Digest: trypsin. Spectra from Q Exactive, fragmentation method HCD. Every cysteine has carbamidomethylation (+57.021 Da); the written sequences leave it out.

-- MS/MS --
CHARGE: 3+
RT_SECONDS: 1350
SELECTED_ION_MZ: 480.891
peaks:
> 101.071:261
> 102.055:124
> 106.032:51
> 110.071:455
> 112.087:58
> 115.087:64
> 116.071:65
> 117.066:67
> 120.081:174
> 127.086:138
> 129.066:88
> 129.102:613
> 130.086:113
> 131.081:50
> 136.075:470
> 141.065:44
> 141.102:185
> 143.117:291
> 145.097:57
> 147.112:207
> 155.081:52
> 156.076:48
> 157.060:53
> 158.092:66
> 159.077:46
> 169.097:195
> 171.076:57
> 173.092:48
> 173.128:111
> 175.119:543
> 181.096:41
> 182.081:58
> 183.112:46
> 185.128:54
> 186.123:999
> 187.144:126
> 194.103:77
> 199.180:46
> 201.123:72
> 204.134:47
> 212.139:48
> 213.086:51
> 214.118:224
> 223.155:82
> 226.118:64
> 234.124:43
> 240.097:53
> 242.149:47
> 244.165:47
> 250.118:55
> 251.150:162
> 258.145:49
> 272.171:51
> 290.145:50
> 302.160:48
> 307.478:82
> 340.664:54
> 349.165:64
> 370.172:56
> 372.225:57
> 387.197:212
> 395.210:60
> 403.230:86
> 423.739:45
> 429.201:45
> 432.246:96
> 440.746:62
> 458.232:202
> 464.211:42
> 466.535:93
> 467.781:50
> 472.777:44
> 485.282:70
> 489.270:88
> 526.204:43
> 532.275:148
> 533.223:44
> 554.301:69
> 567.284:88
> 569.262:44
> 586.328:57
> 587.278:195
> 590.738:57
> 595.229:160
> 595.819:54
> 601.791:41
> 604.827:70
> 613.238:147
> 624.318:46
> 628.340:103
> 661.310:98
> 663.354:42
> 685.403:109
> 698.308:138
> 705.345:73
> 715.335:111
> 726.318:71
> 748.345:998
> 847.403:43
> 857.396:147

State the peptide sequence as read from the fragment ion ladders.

The precursor at m/z 480.891, charge 3+, has a neutral mass of 1439.651 Da.

y series (read from the C-terminus; start 19.018, water plus a proton):
y1 175.119: +156.101 = R
y2 290.145: +115.026 = D
y3 387.197: +97.052 = P
y4 458.232: +71.035 = A
y5 587.278: +129.046 = E
y6 715.335: +128.057 = Q
MH+ minus the last y ion: 725.32 = a stretch that the mass alone does not identify

The b series goes from the N-terminus, and its starting value is a proton (1.007):
b2 251.150: +250.143 = a gap that could be H + L/I
b4 526.204: +275.054 = a gap that could be C(+57.02) + D
b5 613.238: +87.034 = S
b6 726.318: +113.080 = L/I

Result: [gap 250.143][gap 275.054]SLQEAPDR, incomplete where a mass is shown. I and L are not distinguished.

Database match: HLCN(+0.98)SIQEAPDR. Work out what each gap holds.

250.143: HL, 250.143 by calculation
275.054: C(+57.02)N(+0.98), 275.058 by calculation
The peptide's calculated mass is 1439.646 Da.

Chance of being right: 99%
Interpreted peaks:
* 101.071 = immonium Q
* 102.055 = immonium E
* 110.071 = immonium H
* 112.087 = immonium R-NH3
* 158.092 = y1-NH3
* 175.119 = y1
* 194.103 = y3^2
* 223.155 = a2
* 251.150 = b2
* 290.145 = y2
* 349.165 = y6-H2O^2
* 370.172 = y3-NH3
* 387.197 = y3
* 458.232 = y4
* 526.204 = b4
* 569.262 = y5-H2O
* 587.278 = y5
* 595.229 = b5-H2O
* 613.238 = b5
* 698.308 = y6-NH3
* 715.335 = y6
* 726.318 = b6